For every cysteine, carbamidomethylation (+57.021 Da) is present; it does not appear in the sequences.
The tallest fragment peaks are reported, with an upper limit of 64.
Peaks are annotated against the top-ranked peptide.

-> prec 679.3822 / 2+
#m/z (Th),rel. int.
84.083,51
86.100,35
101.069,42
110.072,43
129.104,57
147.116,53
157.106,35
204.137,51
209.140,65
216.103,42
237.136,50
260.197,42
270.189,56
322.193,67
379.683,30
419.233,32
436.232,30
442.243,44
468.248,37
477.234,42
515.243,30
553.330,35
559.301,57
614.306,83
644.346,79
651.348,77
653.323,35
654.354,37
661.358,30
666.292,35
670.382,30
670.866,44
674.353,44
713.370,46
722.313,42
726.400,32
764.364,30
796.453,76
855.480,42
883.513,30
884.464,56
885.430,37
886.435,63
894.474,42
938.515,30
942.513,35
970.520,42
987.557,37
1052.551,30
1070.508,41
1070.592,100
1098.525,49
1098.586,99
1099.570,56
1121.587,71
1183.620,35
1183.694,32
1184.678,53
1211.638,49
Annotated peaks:
ion	m/z
y_2 +LK	260.197
b_2 +RI	270.189
b_4 +PW	553.330
b_7 +TAA	796.453
b_8++ +S	442.243
b_9 +S	970.520
b_10 +Q	1098.586
b_11 +L	1211.638
y_1-H2O	129.104
precursor-H2O++	670.382
precursor-NH3++	670.866
Best hit: RIPWTAASSQLK, 99%
Modifications: none | Calculated monoisotopic mass: 1356.7514 Da | Error: -1.1 ppm | Matched intensity: 21% | Protein match: SRA stem-loop-interacting RNA-binding protein, mitochondrial (SLIRP, Q9GZT3) | Protein's organism: Homo sapiens | Observed mass: 1356.750 Da | Order taken from the database: R1-I2, P3-W4, T5-A7

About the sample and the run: Biological source: Homo sapiens. Experimental condition: strain: 585A1 induced pluripotent stem cell line; material: cells. Protease for the digest: trypsin. Tandem mass spectra were obtained on TripleTOF 5600.